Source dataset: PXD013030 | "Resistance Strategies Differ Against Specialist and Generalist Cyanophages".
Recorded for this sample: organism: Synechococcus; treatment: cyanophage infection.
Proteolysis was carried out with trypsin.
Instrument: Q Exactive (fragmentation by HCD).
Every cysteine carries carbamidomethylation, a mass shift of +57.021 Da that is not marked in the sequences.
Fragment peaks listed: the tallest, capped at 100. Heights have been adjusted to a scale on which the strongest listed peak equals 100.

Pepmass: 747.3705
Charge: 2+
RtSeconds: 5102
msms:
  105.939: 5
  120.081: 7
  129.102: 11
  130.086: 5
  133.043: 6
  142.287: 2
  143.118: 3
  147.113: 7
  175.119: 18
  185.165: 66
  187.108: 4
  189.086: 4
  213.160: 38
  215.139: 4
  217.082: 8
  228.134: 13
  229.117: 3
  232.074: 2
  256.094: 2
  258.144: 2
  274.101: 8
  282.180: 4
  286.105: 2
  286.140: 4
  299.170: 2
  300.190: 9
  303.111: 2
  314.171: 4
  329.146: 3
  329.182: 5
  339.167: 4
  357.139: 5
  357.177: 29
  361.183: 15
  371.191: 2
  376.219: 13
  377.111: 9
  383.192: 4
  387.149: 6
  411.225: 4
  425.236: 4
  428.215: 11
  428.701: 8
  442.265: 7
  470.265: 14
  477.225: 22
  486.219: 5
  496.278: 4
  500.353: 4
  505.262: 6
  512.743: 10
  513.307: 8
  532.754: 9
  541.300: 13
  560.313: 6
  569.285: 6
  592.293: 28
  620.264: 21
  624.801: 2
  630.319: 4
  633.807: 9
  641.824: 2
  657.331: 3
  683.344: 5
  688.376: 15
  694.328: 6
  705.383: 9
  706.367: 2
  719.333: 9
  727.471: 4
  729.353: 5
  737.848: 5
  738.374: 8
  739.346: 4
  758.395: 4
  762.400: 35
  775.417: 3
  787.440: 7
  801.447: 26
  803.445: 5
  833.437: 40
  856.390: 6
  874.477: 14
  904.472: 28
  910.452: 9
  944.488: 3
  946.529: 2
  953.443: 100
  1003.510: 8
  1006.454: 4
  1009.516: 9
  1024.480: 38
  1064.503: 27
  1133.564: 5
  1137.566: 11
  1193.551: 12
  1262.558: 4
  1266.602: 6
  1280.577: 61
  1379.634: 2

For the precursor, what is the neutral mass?
Using (m/z − 1.00728) × 2, the mass is 1492.726 Da.

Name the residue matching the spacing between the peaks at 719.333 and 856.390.
A gap of 137.057 fits histidine (H), residue mass 137.059.

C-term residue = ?
Arginine, R.

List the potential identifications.
AGVEIAPHVGSDGER
Assignment confidence: 99%

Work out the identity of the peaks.
y1 = 175.119, b3 = 228.134, int IAP = 282.180, int GVE = 286.140, int EIA = 314.171, a4 = 329.182, b4-H2O = 339.167, b4 = 357.177, y3 = 361.183, int EIAP = 411.225, y8^2 = 428.701, a5 = 442.265, b5 = 470.265, y9^2 = 477.225, y10^2 = 512.743, a6 = 513.307, b6 = 541.300, y11^2 = 569.285, y6 = 620.264, y12-H2O^2 = 624.801, y12^2 = 633.807, y13^2 = 683.344, y7 = 719.333, precursor-H2O^2 = 738.374, b8 = 775.417, y8 = 856.390, b9 = 874.477, y9 = 953.443, y10 = 1024.480, b12 = 1133.564, y11 = 1137.566, y12 = 1266.602
Another precursor seems to contribute: GDVDVVQNDGHALR, charge 2, m/z 747.87; its peaks: b4 = 387.149, b5 = 486.219, y8 = 910.452, y9 = 1009.516